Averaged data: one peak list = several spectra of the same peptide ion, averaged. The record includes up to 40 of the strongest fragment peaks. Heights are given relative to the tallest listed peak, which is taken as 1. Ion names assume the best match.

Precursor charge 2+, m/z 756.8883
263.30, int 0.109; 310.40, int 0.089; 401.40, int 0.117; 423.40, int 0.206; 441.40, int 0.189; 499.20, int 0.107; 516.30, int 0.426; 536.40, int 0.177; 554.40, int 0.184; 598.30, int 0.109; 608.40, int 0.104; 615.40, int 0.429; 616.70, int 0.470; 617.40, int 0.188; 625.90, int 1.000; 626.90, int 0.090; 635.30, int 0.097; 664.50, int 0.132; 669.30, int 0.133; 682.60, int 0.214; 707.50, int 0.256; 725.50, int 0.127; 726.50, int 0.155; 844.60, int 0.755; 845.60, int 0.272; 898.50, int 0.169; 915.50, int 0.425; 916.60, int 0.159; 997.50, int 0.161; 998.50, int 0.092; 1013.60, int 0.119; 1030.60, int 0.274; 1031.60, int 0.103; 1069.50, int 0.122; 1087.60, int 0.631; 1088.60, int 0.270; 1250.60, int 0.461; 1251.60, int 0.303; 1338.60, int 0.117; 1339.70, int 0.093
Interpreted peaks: {"263.30": "b2+", "401.40": "y3+", "516.30": "y4+", "598.30": "b5+", "615.40": "y5+", "625.90": "y11++", "669.30": "b6+", "707.50": "y12++", "725.50": "y6-H2O+", "726.50": "y6-NH3+", "844.60": "y7+", "845.60": "y7+ isotope", "898.50": "b8+ or y8-NH3+", "915.50": "y8+", "916.60": "y8+ isotope", "997.50": "b9+", "998.50": "b9+ isotope", "1013.60": "y9-NH3+", "1030.60": "y9+", "1031.60": "y9+ isotope", "1069.50": "y10-H2O+", "1087.60": "y10+", "1088.60": "y10+ isotope", "1250.60": "y11+", "1251.60": "y11+ isotope", "1338.60": "b12+", "1339.70": "b12+ isotope"}
Sequence: VYYGDATQVDLLR, very strong
Modifications: none
Bond coverage: 10 of 12
Protein: Glutathione-regulated potassium-efflux system protein KefB (kefB, P45522)
Residues the ladder does not order: T7-Q8

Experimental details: Source species: Escherichia coli. MS2 fragmentation method: CID. Expect fragment mass errors of up to 0.5 m/z.